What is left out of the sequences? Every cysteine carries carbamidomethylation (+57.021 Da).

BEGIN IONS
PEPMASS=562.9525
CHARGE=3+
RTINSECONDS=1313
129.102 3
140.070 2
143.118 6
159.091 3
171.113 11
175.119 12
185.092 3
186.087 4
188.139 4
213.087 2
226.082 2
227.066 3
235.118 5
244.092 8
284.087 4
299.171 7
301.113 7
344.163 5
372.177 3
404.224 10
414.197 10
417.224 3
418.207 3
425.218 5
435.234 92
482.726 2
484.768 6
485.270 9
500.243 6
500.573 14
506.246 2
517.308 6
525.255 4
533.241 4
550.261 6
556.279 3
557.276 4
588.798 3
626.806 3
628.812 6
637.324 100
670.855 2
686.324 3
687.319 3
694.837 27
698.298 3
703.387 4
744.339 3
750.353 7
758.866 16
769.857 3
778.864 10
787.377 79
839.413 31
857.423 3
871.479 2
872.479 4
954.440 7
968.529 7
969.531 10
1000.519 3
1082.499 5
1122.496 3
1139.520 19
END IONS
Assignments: y1 +R at 175.119, y3 +PY at 435.234, y4 +D at 550.261, y5 +H at 687.319, y5 2+ at 344.163, y6 +G at 744.339, y7 +L at 857.423, y9 2+ +YR at 588.798, y10 2+ +P at 637.324, y11 2+ +D at 694.837, y12 2+ +Q at 758.866, y12 3+ at 506.246, y13 2+ +G at 787.377, y13 3+ at 525.255, b2 +LG at 171.113, b3 +Q at 299.171, b4 +D at 414.197, b9 at 1000.519, b11 2+ +HD at 626.806, y3-H2O at 417.224, y3-NH3 at 418.207, y7-H2O at 839.413, y10-NH3 2+ at 628.812, y11-NH3 2+ at 686.324, y12-NH3 2+ at 750.353, y13-NH3 2+ at 778.864, a2 at 143.118, p-NH3 3+ at 557.276, int DP-CO at 185.092, int GQ at 186.087, int DP at 213.087, int QD at 244.092, int GQD at 301.113
Candidates, best first:
- LGQDPYRLGHDPYR (confidence 99%)
Modifications: none
Error: +4.9 ppm
Explained intensity: 75%
From protein: Protein SON (SON, P18583)
Position in protein: 944-957
Species: Homo sapiens
Observed mass: 1685.836 Da
Order taken from the database: Y6-R7, P12-Y13

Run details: Biological source: Homo sapiens. The sample: strain: HEK293T; material: cells. Enzyme: trypsin. The fragmentation method was HCD.